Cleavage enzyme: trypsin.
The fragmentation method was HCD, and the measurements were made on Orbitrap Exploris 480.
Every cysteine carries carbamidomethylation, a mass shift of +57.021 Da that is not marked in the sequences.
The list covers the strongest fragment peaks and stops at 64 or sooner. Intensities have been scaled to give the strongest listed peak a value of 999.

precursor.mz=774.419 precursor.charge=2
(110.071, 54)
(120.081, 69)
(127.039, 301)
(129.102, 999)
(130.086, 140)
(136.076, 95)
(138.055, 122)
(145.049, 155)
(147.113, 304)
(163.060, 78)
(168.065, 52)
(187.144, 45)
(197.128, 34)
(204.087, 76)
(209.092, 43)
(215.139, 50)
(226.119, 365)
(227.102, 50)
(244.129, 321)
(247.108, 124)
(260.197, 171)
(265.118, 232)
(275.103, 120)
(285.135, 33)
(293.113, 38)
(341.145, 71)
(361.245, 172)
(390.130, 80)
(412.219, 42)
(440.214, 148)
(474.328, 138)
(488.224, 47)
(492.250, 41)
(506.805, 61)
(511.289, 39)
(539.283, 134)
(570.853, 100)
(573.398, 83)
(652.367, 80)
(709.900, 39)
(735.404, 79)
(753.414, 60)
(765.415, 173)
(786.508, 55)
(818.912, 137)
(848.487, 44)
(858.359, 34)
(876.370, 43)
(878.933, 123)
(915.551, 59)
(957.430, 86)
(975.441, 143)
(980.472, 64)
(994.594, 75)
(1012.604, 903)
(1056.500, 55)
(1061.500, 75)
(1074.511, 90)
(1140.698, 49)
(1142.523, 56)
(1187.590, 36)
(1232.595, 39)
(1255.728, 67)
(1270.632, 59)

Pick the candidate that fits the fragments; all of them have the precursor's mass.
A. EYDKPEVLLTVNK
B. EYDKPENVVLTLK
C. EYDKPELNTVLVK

Choose B, EYDKPENVVLTLK. Totals of matched b and y ions: 10 for A, 19 for B and 10 for C.

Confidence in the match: 99%
Peak labels:
- 147.113: y1
- 260.197: y2
- 361.245: y3
- 474.328: y4
- 573.398: y5
- 786.508: y7
- 915.551: y8
- 1012.604: y9
- 506.805: y9++
- 1140.698: y10
- 570.853: y10++
- 1255.728: y11
- 709.900: y12++
- 293.113: b2
- 876.370: b7
- 975.441: b8
- 488.224: b8++
- 1074.511: b9
- 1187.590: b10
- 129.102: y1-H2O
- 130.086: y1-NH3
- 994.594: y9-H2O
- 275.103: b2-H2O
- 390.130: b3-H2O
- 858.359: b7-H2O
- 957.430: b8-H2O
- 1056.500: b9-H2O
- 1270.632: b11-H2O
- 265.118: a2
- 765.415: parent-H2O++
- 187.144: int(LT-CO)
- 197.128: int(LT-H2O)
- 209.092: int(PE-H2O)
- 215.139: int(LT)
- 227.102: int(PE)
- 244.129: int(DK)
- 341.145: int(PEN)
- 440.214: int(PENV)
- 539.283: int(PENVV)
- 652.367: int(PENVVL)
- 136.076: imm. Y